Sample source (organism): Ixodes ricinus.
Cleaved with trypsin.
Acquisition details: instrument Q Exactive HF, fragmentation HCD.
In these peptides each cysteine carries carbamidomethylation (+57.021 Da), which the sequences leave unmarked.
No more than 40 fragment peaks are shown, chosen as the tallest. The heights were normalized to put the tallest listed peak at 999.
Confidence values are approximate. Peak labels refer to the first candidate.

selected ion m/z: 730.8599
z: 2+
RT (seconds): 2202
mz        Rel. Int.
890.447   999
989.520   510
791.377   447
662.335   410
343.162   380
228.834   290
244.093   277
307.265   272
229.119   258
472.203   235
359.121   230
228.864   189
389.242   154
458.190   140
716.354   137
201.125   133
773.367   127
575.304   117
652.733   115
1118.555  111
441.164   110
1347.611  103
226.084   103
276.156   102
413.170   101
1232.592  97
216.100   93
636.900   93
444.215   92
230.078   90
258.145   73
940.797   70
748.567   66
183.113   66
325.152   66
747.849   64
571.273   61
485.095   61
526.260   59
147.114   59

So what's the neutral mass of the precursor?
Neutral mass: 1459.705 Da; formula: (m/z − 1.00728) × 2.

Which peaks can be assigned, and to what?
147.114 (y1), 276.156 (y2), 389.242 (y3), 575.304 (y5), 662.335 (y6), 791.377 (y7), 890.447 (y8), 989.520 (y9), 1118.555 (y10), 1232.592 (y11), 1347.611 (y12), 229.119 (b2), 343.162 (b3), 472.203 (b4), 571.273 (b5), 258.145 (y2-H2O), 773.367 (y7-H2O), 325.152 (b3-H2O), 201.125 (a2), 216.100 (NE-CO internal), 226.084 (NE-H2O internal), 230.078 (DN internal), 244.093 (NE internal), 359.121 (DNE internal), 458.190 (DNEV internal)

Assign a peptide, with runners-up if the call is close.
IDNEVVESGELEK, 99%

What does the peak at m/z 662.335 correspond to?
Peak at m/z 662.335, assigned y6: the last 6 residues (SGELEK), charge 1+.

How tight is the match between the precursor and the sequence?
The m/z should be 730.8594 in theory, so the error is +0.7 ppm.